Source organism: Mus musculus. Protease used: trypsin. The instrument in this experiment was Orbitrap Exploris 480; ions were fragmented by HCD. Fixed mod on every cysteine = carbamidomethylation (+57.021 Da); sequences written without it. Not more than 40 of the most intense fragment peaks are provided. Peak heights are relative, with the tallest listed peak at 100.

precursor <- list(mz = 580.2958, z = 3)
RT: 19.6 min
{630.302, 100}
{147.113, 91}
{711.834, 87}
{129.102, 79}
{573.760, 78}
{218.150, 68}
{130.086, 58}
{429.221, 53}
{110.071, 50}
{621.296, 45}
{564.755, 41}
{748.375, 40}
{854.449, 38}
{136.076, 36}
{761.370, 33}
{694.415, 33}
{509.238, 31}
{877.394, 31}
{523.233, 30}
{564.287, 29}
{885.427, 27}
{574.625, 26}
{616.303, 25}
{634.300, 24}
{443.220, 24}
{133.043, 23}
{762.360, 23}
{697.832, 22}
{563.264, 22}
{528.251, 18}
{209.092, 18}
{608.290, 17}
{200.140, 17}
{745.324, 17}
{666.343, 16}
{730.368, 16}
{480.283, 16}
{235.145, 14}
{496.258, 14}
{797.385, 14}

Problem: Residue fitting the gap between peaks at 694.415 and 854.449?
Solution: The observed gap, 160.034, agrees with the residue mass of cysteine (C) with carbamidomethylation, 160.031.

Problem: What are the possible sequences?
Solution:
  (pyro)-QPAQRPSHCTIYVAK: 99%

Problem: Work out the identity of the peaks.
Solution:
ion	m/z
immonium H	110.071
y1-H2O+	129.102
y1-NH3+	130.086
immonium C(cam)	133.043
immonium Y	136.076
y1+	147.113
y2-H2O+	200.140
b2+	209.092
y2+	218.150
b8++	443.220
y4+	480.283
y8++	496.258
b9++	523.233
b5+	564.287
b10-H2O++	564.755
b10++	573.760
precursor-NH3+++	574.625
b11-H2O++	621.296
b11++	630.302
y11++	666.343
y6+	694.415
b12++	711.834
b7+	748.375
b13++	761.370
y7+	854.449
b8+	885.427

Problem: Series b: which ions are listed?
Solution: b2, b5, b7, b8, b9, b10, b11, b12 and b13.

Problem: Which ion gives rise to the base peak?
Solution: The signal at m/z 630.302 is annotated b11++: the first 11 residues (QPAQRPSHCTI), charge 2+.